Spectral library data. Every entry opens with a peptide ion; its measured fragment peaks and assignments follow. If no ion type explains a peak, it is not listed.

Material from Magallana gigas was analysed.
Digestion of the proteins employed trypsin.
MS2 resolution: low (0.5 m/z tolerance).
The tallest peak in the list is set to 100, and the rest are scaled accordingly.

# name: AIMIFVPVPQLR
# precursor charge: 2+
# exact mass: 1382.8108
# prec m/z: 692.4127
429.33 (6) b4
513.38 (11) y4
576.39 (12) b5
600.40 (5) y10++
612.44 (3) y5
675.44 (75) b6
676.50 (9) b6 isotope
683.48 (37) p-H2O++
709.49 (100) y6
710.47 (12) y6 isotope
754.47 (12) b7-H2O
808.55 (19) y7
871.54 (8) b8
955.58 (22) y8
$$$$
Conf.: 99%